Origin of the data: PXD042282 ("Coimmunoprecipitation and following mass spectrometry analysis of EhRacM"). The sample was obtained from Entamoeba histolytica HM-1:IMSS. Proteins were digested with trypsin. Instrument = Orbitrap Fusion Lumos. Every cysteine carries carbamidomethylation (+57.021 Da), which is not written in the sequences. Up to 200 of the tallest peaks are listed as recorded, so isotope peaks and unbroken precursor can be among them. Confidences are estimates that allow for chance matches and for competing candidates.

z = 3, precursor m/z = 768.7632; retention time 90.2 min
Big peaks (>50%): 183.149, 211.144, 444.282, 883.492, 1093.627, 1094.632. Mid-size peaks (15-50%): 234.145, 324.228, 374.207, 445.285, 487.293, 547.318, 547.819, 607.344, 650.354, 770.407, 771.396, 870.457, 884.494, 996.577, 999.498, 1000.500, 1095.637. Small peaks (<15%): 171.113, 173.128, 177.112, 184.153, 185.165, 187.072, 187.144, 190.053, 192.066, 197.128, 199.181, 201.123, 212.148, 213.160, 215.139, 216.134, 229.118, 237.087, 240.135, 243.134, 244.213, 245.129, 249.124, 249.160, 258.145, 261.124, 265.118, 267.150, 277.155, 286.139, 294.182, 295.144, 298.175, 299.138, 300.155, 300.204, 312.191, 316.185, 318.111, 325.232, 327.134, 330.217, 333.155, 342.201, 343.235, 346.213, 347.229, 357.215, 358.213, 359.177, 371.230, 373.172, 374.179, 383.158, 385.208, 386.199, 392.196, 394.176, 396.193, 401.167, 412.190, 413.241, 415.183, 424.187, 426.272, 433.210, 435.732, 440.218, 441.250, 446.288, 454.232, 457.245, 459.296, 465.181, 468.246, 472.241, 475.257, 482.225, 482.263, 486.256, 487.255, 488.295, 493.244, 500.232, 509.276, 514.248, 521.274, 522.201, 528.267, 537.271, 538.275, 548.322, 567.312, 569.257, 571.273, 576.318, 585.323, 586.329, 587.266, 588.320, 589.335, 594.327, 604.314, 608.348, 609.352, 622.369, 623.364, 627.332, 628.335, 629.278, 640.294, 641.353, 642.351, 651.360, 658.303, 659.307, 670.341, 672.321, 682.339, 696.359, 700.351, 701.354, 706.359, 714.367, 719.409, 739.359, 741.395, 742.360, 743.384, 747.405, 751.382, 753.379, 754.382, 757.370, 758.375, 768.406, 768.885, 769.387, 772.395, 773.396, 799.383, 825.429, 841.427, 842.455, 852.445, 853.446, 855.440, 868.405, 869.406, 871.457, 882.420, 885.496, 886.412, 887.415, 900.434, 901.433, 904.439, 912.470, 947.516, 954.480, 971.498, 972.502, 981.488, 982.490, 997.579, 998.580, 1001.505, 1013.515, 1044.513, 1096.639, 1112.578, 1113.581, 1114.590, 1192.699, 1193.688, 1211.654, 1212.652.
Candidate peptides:
1. LSGLDVDAVELVPIIYYPISK (firm)
Formula: C109H174N22O32
Theoretical neutral mass: 2303.2665 Da
Mass error: +0.6 ppm
Intensity explained: 74%
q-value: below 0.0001
Protein: MuT/nudix family protein (EHI_097930, C4M491)
Position in protein: 50-70
Species: Entamoeba histolytica
Stretches of unproven order: L1-S2, A8-V9, S20-K21
Assigned peaks:
ion	m/z
y9	1093.627
int PI-28	183.149
y4	444.282
int PI	211.144
y7	883.492
y9 M+1	1094.632
b10	999.498
y6	770.407
y5	607.344
y7 M+1	884.494
int PII	324.228
y2	234.145
y9^2+	547.318
b10 M+1	1000.500
int YPI	374.207
y9^2+ M+1	547.819
y4 M+1	445.285
int PIIY	487.293
y9 M+2	1095.637
b9	870.457
int PIIYY	650.354
y8	996.577
b7	700.351
b11	1112.578
b10-18	981.488
b2	201.123
int IYYP	537.271
b6	585.323
y5 M+1	608.348
b5	486.256
int GLD	286.139
b8-18	753.379
a2	173.128
int PIS	298.175
int PIIY M+1	488.295
y8 M+1	997.579
b9 M+1	871.457
y7 M+2	885.496
int YYP	424.187
b11 M+1	1113.581
int LD	229.118
b10-18 M+1	982.490
int EL-28	215.139
int SGLD	373.172
b10 M+2	1001.505
int PIIYY M+1	651.360
int PII M+1	325.232
int PI-28 M+1	184.153
y9^2+ M+2	548.322
int IY	277.155
b3-18	240.135
int DVDA	401.167
y4-18	426.272
int PIIYYP	747.405
b9-18	852.445
y2-18	216.134
int PI M+1	212.148
int IY-28	249.160
int DAVE	415.183
b5-18	468.246
a4	343.235
b6-18	567.312
int IYY	440.218
int YY	327.134
int VEL	342.201
y8 M+2	998.580
y5-18	589.335
b7-18	682.339
b3	258.145
b8-18 M+1	754.382
y10	1192.699
int EL	243.134
b9-18 M+1	853.446
a10	971.498
int YP	261.124
int LV-28	185.165
int GL	171.113
b12 M+1	1212.652
y4 M+2	446.288
int VP	197.128
int IYYP M+1	538.275
int GLDV	385.208
b7 M+1	701.354
int AVEL	413.241
b11 M+2	1114.590
int DA	187.072
b12	1211.654
int YY-28	299.138
b4	371.230
int SGLD M+1	374.179
int AVE	300.155
a10 M+1	972.502
y3	347.229
b5 M+1	487.255
y9 M+3	1096.639
b6 M+1	586.329
int LV	213.160
y5 M+2	609.352